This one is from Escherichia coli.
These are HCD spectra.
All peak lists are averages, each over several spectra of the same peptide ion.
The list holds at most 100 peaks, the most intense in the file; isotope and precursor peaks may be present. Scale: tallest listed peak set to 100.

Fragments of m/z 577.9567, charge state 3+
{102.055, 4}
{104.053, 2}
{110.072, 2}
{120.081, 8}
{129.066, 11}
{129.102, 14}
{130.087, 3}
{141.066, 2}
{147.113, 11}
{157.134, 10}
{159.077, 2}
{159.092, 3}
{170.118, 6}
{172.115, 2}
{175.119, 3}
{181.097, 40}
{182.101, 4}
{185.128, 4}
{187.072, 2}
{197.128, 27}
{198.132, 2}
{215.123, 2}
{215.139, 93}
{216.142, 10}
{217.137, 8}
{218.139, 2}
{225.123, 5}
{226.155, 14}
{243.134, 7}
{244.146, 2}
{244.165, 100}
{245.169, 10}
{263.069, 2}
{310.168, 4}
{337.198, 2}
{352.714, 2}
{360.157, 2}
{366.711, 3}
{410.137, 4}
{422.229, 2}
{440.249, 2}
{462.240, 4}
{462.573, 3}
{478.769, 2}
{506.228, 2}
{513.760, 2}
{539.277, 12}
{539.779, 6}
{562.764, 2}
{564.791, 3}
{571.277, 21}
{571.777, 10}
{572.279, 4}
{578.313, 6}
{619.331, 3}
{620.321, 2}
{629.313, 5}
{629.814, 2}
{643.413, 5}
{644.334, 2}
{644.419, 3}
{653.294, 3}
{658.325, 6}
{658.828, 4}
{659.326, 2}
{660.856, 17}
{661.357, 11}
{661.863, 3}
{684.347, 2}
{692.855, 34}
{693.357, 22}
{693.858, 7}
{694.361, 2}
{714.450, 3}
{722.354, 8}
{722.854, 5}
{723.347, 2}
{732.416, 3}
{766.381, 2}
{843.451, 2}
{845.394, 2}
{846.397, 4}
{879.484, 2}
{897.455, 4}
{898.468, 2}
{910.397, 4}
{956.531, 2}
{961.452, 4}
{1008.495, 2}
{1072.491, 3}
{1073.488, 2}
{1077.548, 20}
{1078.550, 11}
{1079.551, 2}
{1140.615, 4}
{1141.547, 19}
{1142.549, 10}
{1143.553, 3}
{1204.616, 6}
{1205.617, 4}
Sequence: EIPM(+57.02)RPGQLFM(+15.99)DPK
Assignment confidence: 0.85
Not ruled out: (+57.02)-EIPMRPGQLFM(+15.99)DPK, 0.10
Same sequence; the site is what is uncertain.
Modified residues: carbamidomethylation on M4 and oxidation on M11 | Chemical formula: C76H122N20O22S2 | Share of listed intensity explained: 41% | Cleavages seen: 8 of 13 | Residues whose order the peaks leave open: E1-I2, P3-M4, P6-Q8, M11-D12
Annotated peaks (top candidate): 102.055 [a1], 104.053 [M immonium], 120.081 [F immonium], 129.102 [y1-H2O], 130.087 [y1-NH3], 147.113 [y1], 215.139 [a2], 216.142 [a2 iso1], 225.123 [b2-H2O], 226.155 [y2-H2O], 243.134 [b2], 244.165 [y2], 245.169 [y2 iso1], 410.137 [int. FM(+15.99)D], 506.228 [y4], 539.277 [int. PM(+57.02)RP], 653.294 [y5], 684.347 [b5], 766.381 [y6], 1140.615 [y10-CH4SO], 1204.616 [y10], 1205.617 [y10 iso1]